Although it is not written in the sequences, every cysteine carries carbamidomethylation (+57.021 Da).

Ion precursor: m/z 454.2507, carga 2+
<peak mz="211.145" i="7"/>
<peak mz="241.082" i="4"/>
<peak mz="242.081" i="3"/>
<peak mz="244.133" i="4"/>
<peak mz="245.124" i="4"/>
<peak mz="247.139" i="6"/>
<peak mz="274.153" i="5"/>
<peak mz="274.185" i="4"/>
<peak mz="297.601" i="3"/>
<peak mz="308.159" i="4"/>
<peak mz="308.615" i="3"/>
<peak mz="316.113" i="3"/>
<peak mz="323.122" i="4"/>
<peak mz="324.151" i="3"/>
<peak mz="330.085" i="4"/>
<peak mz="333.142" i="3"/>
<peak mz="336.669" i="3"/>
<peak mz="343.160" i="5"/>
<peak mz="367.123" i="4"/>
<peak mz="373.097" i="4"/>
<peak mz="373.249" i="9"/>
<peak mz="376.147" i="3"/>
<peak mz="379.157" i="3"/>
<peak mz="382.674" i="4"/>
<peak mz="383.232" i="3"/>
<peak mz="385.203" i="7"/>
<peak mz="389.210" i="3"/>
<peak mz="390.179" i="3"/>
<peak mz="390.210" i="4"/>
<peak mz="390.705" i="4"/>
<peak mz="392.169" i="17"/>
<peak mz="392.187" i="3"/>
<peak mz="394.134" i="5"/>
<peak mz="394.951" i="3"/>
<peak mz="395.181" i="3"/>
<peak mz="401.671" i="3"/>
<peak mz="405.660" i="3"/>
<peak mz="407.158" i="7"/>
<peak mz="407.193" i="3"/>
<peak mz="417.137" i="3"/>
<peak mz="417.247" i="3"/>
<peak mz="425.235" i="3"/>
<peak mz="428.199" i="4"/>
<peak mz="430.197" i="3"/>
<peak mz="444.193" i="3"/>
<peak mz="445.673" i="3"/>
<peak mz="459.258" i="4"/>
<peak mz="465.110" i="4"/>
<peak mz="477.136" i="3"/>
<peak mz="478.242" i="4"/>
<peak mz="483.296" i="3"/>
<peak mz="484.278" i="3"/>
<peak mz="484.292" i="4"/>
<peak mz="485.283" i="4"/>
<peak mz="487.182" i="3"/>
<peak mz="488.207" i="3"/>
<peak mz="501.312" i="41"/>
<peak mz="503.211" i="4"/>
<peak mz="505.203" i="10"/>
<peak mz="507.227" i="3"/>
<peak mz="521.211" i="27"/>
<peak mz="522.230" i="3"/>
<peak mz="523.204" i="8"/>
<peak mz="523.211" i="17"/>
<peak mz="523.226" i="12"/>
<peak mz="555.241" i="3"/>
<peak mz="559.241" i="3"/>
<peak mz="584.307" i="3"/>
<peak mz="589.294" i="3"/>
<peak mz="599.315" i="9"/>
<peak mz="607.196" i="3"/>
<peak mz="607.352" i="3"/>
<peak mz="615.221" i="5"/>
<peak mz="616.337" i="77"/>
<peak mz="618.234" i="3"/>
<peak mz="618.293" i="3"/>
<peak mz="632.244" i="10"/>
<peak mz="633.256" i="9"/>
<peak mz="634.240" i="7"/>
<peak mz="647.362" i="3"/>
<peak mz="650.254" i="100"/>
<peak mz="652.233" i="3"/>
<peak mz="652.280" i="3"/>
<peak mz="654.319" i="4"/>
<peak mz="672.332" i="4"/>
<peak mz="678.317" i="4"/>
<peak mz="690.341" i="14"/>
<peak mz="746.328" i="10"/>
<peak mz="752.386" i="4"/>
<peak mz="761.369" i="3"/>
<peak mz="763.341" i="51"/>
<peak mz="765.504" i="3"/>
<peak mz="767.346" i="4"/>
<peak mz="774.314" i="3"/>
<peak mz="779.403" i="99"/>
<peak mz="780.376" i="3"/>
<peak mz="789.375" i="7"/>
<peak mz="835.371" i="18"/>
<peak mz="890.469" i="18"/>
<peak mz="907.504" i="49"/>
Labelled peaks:
| m/z | ion |
|---|---|
| 274.153 | b2-H2O |
| 274.185 | y2 |
| 343.160 | int(DQV) |
| 373.249 | y3 |
| 390.210 | y6 2+ |
| 407.193 | b3 |
| 484.292 | y4-NH3 |
| 501.312 | y4 |
| 599.315 | y5-NH3 |
| 616.337 | y5 |
| 779.403 | y6 |
Possible peptides:
1. KYDQVVR [98%]
Theoretical neutral mass: 906.4923 Da
Share of listed intensity explained: 29%
Bond coverage: 5 of 6
Organism: Caulobacter vibrioides
Observed mass: 906.487 Da
Order not fixed by the main ion series: V6-R7
Probable second peptide in the scan: AALEEGCR, charge 2, m/z 453.21; its peaks: b4 385.203, y3 392.169, y4 521.211, y5 650.254, y6 763.341

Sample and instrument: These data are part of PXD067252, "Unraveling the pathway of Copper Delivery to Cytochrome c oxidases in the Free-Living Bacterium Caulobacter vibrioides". Species of origin: Caulobacter vibrioides NA1000. Recorded for this sample: strain: NA1000; material: whole cells. Proteins were cut into peptides with trypsin. Spectrometer: timsTOF Pro.